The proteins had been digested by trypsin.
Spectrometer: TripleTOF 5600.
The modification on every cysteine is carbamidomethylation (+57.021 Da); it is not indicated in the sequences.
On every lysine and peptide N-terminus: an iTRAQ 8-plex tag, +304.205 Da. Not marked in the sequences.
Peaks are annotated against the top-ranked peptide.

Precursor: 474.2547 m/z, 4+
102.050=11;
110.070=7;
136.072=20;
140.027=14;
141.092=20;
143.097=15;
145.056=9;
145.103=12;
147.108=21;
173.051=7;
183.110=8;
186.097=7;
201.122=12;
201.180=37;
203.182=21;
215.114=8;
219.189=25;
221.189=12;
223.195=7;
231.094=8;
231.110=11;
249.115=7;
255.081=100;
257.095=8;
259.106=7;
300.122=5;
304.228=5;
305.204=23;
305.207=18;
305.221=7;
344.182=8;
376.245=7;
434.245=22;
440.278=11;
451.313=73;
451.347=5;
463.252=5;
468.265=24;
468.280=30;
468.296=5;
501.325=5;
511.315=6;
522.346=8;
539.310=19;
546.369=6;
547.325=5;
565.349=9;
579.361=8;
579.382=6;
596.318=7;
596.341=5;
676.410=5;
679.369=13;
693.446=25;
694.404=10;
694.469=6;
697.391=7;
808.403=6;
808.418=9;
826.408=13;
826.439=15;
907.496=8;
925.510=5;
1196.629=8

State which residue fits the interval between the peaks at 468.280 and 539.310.
Taking the difference yields 71.030, in agreement with alanine (A), residue mass 71.037.

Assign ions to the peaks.
y1 (451.313), y2 (522.346), y3 (579.382), b1 (468.280), b2 (539.310), b3 (596.341), b4 (697.391), b5 (826.439), b6 (925.510), y4-NH3 (676.410), b4-H2O (679.369), b5-H2O (808.418), b6-H2O (907.496), a1 (440.278), a2 (511.315)

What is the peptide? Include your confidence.
YAGTEVEFNGAK
Certainty: 99%

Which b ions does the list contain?
b1, b2, b3, b4, b5 and b6.

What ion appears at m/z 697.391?
m/z 697.391 is due to b4, that is, the first 4 residues (YAGT), charge 1+.

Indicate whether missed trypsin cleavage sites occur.
Missed sites: 0.

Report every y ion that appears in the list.
y1, y2 and y3.